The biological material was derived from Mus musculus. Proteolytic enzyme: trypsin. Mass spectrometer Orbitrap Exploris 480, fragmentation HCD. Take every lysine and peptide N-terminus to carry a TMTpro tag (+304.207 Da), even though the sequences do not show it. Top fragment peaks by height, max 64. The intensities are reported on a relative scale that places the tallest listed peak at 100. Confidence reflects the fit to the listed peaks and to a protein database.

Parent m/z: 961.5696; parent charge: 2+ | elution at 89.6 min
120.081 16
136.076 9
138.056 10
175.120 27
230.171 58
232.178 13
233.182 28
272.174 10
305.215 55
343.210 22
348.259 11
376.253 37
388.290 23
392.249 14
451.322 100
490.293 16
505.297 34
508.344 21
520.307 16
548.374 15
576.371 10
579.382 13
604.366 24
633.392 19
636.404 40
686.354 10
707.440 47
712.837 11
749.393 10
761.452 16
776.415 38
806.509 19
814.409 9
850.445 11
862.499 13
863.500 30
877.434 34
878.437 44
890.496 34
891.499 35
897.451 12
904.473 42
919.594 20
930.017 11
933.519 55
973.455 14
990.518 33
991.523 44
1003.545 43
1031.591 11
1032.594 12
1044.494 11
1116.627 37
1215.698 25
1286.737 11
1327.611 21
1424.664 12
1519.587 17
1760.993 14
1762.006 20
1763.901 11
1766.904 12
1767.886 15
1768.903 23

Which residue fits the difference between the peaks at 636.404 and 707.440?
The residue mass of alanine (A) is 71.037, which matches the gap of 71.036.

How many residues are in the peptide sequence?
Residue count: 13.

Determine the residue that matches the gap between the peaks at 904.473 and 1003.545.
Here the gap is 99.072, a match for valine (V) with its residue mass of 99.068.

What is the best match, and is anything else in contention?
{"AEVGDQVLVAGQK": "99%"}

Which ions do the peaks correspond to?
451.322 -> y1+ | 579.382 -> y2+ | 636.404 -> y3+ | 707.440 -> y4+ | 806.509 -> y5+ | 919.594 -> y6+ | 376.253 -> b1+ | 505.297 -> b2+ | 604.366 -> b3+ | 776.415 -> b5+ | 904.473 -> b6+ | 1003.545 -> b7+ | 1116.627 -> b8+ | 1215.698 -> b9+ | 1286.737 -> b10+ | 348.259 -> a1+ | 576.371 -> a3+ | 305.215 -> cleaved tag